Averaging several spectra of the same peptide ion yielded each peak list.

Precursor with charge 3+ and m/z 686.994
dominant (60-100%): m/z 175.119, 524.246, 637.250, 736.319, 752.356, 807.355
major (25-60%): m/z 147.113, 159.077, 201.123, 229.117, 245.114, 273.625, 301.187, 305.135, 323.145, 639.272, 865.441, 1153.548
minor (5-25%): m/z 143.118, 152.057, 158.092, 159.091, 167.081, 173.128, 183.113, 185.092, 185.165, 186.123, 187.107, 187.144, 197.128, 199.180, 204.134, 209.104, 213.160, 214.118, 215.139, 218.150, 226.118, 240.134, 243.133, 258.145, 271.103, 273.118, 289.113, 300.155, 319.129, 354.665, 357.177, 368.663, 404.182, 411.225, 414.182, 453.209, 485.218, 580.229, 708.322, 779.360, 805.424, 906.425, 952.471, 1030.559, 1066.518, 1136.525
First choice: HANPC(+57.02)GVAVSNSILDAYDR
Certainty: 0.99
Modified residues: carbamidomethylation on C5 | Monoisotopic mass: 2057.9589 Da | Intensity explained: 72% | Backbone bonds with an ion: 15 of 18 | Order not shown by the fragments: H1-A2, P4-C5, Y17-D18
Annotated peaks: {"175.12": "y1", "453.21": "y3", "524.25": "y4", "639.27": "y5", "752.36": "y6", "865.44": "y7", "952.47": "y8", "1066.52": "y9", "1153.55": "y10", "209.10": "b2", "323.15": "b3", "580.23": "b5", "637.25": "b6", "319.13": "b6++", "736.32": "b7", "368.66": "b7++", "807.36": "b8", "404.18": "b8++", "906.43": "b9", "158.09": "y1-NH3", "273.12": "y2-NH3", "1136.53": "y10-NH3", "305.14": "b3-H2O", "708.32": "a7", "779.36": "a8", "173.13": "internal SI-CO", "183.11": "internal SI-H2O", "187.11": "internal VS", "201.12": "internal SI", "229.12": "internal LD", "240.13": "internal AVS-H2O", "258.15": "internal AVS", "271.10": "internal SNS-H2O", "289.11": "internal SNS", "300.16": "internal LDA", "414.18": "internal PC(+57.02)GV", "485.22": "internal PC(+57.02)GVA"}

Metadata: Species of origin: Escherichia coli. Acquired with HCD fragmentation.